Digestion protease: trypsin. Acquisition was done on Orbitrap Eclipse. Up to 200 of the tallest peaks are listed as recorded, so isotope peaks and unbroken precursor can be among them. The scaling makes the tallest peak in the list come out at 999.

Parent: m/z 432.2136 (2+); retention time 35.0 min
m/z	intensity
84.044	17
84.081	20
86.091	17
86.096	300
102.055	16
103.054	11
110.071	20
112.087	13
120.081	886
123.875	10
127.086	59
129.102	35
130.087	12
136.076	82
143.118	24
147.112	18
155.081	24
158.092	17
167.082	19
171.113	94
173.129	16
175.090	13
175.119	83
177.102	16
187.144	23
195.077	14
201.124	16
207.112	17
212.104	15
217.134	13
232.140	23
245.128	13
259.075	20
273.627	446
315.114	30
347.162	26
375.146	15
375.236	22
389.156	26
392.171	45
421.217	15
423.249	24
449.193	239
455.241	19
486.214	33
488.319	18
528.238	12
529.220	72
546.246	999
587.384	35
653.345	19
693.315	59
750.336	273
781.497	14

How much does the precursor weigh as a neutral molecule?
The expression (m/z − 1.00728) × 2 evaluates to 862.413 Da.

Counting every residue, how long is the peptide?
It has 8 residues.

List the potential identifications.
1. LGFPGC(+57.02)GR - firm

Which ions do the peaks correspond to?
mz,ion
175.119,y1
232.140,y2
392.171,y3
449.193,y4
546.246,y5
273.627,y5++
693.315,y6
347.162,y6++
750.336,y7
171.113,b2
158.092,y1-NH3
375.146,y3-NH3
529.220,y5-NH3
143.118,a2
127.086,internal-PG-CO
155.081,internal-PG
217.134,internal-FP-CO
245.128,internal-FP
315.114,internal-PGC(+57.02)
86.096,L/I immonium
112.087,R-NH3 immonium
120.081,F immonium